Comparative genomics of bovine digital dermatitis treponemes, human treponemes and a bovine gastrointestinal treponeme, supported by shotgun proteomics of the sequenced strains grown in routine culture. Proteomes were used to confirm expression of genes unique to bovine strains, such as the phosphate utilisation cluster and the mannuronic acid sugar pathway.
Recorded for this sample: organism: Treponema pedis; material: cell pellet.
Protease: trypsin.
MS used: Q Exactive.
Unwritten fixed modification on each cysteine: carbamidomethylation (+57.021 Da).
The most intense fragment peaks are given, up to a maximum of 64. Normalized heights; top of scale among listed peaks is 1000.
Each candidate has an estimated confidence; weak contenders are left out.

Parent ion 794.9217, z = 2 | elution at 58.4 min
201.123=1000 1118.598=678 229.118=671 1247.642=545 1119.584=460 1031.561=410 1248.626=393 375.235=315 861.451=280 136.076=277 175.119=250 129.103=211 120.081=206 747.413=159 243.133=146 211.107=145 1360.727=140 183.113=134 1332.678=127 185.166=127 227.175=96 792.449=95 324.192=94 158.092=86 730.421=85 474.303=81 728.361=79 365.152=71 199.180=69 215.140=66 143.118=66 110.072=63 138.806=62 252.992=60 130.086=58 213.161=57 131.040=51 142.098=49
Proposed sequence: EVIESGLNSWVSLR (high)
Error: +2.0 ppm; Explained intensity: 66%; Backbone bonds with an ion: 9 of 13; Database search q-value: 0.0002; Protein: NAD-dependent epimerase/dehydratase domain-containing protein (TPE_1111, S5ZM07)
Interpreted peaks:
y1 175.12
y3 375.24
y4 474.30
y6 747.41
y7 861.45
y9 1031.56
y10 1118.60
y11 1247.64
y12 1360.73
b2 229.12
y1-NH3 158.09
b2-H2O 211.11
b3-H2O 324.19
a2 201.12
internal VI-CO 185.17
internal VI 213.16
internal IE-CO 215.14
internal IE 243.13